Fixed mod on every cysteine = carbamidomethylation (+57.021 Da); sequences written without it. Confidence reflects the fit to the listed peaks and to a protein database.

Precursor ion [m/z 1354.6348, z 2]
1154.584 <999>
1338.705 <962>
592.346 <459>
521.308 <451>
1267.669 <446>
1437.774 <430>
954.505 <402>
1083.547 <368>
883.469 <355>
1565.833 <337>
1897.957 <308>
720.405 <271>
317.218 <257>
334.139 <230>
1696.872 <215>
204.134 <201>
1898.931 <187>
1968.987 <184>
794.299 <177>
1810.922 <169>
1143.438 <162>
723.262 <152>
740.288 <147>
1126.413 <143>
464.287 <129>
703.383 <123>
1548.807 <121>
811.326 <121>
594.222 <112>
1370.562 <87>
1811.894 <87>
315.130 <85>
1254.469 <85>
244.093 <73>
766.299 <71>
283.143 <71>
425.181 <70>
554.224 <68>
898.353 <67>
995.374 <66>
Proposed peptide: GEFYNEASNMQVAIAEAYQAGFLGK
Posterior probability: 0.99
Not ruled out: none found
PTMs: none | Molecular formula: C121H178N30O39S | Calculated monoisotopic mass: 2707.2588 Da | Backbone bonds with an ion: 19 of 24 | Source protein: NADH dehydrogenase [ubiquinone] flavoprotein 1, mitochondrial (PSYICH_LOCUS5949, A0A9P0GCY7) | Protein positions: 175-199 | Organism: Psylliodes chrysocephalus | Observed mass: 2707.255 Da | Stretches of unproven order: G1-F3, Y4-E6, G24-K25
Fragment assignments: 204.134: y2; 317.218: y3; 464.287: y4; 521.308: y5; 592.346: y6; 720.405: y7; 883.469: y8; 954.505: y9; 1083.547: y10; 1154.584: y11; 1267.669: y12; 1338.705: y13; 1437.774: y14; 1565.833: y15; 1696.872: y16; 1810.922: y17; 1897.957: y18; 1968.987: y19; 334.139: b3; 740.288: b6; 811.326: b7; 898.353: b8; 1143.438: b10; 1370.562: b12; 703.383: y7-NH3; 1548.807: y15-NH3; 594.222: b5-NH3; 723.262: b6-NH3; 794.299: b7-NH3; 995.374: b9-NH3; 1126.413: b10-NH3; 1254.469: b11-NH3; 244.093: int NE; 315.130: int NEA; 425.181: int FYN; 554.224: int EFYN

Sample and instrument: This sample is of Psylliodes chrysocephalus origin. Sample details: material: whole body, adult females (pool of 4). Proteolysis was carried out with trypsin. The spectra come from Q Exactive, and fragmentation was by HCD.